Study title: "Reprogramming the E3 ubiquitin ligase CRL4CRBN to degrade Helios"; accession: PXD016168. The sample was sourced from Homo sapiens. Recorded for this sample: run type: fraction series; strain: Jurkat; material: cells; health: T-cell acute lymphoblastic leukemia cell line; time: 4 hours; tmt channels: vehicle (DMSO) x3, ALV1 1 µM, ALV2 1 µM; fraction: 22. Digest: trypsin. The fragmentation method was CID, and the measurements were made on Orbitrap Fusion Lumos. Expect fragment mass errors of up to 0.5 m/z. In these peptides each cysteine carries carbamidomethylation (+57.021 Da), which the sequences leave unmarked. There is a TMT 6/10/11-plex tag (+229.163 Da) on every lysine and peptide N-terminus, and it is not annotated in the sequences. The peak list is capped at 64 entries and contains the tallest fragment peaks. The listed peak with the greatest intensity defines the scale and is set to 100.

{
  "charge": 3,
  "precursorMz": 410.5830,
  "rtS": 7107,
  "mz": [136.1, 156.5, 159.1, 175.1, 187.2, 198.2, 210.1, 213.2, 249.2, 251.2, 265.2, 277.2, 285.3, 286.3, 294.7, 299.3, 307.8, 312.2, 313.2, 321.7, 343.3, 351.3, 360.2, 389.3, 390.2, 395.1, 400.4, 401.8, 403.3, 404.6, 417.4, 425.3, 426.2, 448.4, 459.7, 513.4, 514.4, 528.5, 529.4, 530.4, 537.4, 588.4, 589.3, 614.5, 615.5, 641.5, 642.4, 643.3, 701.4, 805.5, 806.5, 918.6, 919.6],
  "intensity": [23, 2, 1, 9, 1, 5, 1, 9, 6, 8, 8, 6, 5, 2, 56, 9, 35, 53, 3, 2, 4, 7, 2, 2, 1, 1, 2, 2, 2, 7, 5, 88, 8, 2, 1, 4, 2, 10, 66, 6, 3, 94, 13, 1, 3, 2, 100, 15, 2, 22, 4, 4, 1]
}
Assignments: 175.1 (y1+); 312.2 (y2+); 425.3 (y3+); 213.2 (y3++); 588.4 (y4+); 294.7 (y4++); 701.4 (y5+); 351.3 (y5++); 343.3 (b1+); 529.4 (b2+); 642.4 (b3+); 805.5 (b4+); 403.3 (b4++); 918.6 (b5+); 528.5 (b6++); 136.1 (imm(Y)); 426.2 (y3+ isotope); 530.4 (b2+ isotope); 589.3 (y4+ isotope); 643.3 (b3+ isotope); 806.5 (b4+ isotope); 919.6 (b5+ isotope)
Suggested sequence: LWIYLHR, confident
Mods: only the fixed ones
Formula: C58[13C]4H93N14[15N]O11
Monoisotopic mass: 1228.7284 Da
Mass error: -1.0 ppm
Share of listed intensity explained: 81%
Cleavages seen: 6 of 6
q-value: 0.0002
Taxon: Homo sapiens
Neutral mass: 1228.727 Da